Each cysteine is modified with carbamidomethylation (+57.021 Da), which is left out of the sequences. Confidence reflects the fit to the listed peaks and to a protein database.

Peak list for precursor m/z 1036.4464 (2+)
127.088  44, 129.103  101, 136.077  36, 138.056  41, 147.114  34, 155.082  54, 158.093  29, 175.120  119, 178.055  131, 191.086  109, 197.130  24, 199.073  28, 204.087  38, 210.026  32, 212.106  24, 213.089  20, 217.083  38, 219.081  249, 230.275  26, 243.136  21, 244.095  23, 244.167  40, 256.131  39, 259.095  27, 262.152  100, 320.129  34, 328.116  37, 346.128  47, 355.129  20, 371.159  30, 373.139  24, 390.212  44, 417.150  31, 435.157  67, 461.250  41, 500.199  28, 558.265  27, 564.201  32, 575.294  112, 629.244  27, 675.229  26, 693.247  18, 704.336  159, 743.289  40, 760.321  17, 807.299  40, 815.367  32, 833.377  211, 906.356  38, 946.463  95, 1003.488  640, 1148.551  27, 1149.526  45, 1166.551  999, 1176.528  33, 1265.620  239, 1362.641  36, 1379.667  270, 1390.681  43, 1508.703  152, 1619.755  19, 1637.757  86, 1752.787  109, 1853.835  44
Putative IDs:
1. M[Oxidation]ATDEENVYGLEENAQSR [99%]
Mass error: -0.9 ppm; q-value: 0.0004; Source protein: GTPase IMAP family member 1 (GIMAP1, Q8WWP7); Neutral mass: 2070.878 Da; Order not shown by the fragments: M1-A2
Annotated peaks:
136.077	Imm-Y
155.082	b2-CH4SO
158.093	y1-NH3
175.120	y1
191.086	a2
199.073	internal TD-H2O
217.083	internal TD
219.081	b2
243.136	internal LE
244.095	internal EN
256.131	b3-CH4SO
259.095	internal EE
262.152	y2
320.129	b3
328.116	internal TDE-H2O
346.128	internal TDE
355.129	internal EEN-H2O
371.159	b4-CH4SO
373.139	internal EEN
390.212	y3
417.150	b4-H2O
435.157	b4
461.250	y4
500.199	b5-CH4SO
558.265	y5-NH3
564.201	b5
575.294	y5
629.244	b6-CH4SO
675.229	b6-H2O
693.247	b6
704.336	y6
743.289	b7-CH4SO
815.367	y7-H2O
833.377	y7
906.356	b8
946.463	y8
1003.488	y9
1148.551	y10-H2O
1149.526	y10-NH3
1166.551	y10
1265.620	y11
1362.641	y12-NH3
1379.667	y12
1508.703	y13
1637.757	y14
1752.787	y15
1853.835	y16

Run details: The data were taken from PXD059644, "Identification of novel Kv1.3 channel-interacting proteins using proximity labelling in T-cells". Sample from Homo sapiens. Experimental condition: strain: Jurkat clone E6-1; material: cells; medium: RPMI-1640 with 10% FBS. The protease used was trypsin. Acquisition was done on Q Exactive. Fragment peaks have been charge-reduced to 1+ wherever their charge could be determined.